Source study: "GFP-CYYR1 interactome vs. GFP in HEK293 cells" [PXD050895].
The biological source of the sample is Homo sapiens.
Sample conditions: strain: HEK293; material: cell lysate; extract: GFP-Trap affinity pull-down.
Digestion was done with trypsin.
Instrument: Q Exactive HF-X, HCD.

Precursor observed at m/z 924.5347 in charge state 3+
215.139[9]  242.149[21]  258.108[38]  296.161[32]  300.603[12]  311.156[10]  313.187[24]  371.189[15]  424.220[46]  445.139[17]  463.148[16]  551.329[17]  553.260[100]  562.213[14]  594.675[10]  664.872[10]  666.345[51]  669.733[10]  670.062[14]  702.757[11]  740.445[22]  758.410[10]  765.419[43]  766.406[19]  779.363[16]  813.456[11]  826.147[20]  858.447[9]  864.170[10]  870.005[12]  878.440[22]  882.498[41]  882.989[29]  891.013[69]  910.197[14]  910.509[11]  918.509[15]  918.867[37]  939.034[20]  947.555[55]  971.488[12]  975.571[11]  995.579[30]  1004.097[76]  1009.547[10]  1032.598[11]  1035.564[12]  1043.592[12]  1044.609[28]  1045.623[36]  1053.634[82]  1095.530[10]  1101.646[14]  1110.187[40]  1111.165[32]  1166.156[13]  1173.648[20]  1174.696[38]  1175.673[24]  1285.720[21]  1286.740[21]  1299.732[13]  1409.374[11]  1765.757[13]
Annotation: y7 = 740.445, y10 = 1101.646, y10^2 = 551.329, y16^2 = 891.013, y17^2 = 947.555, y18^2 = 1004.097, y19^2 = 1053.634, y20^2 = 1110.187, y21^2 = 1174.696, y22^3 = 826.147, b3 = 296.161, b4 = 424.220, b5 = 553.260, b6 = 666.345, b7 = 765.419, b11 = 1175.673, y16-NH3^2 = 882.498, y17-NH3^2 = 939.034, y18-NH3^2 = 995.579, y23-NH3^2 = 1286.740, parent-NH3^3 = 918.867, int LQ = 242.149, int QE = 258.108, int ALQ = 313.187, int LQE = 371.189
Best hit: [-17.0265]-QALQEIVILPSLRPELFTGLRAPAR
Match probability: 0.90
PTMs: cyclisation to pyroglutamate on the N-terminus
Elemental formula: C127H211N35O34
Calculated mass: 2770.5858 Da
Precursor error: -1.3 ppm
Matched intensity: 63%
Bonds covered: 10 of 24
From protein: Spastin (SPAST, Q9UBP0)
Protein positions: 352-376
Organism: Homo sapiens
Order taken from the database: Q1-L3, P10-S11, L12-E15, L16-T18, G19-R25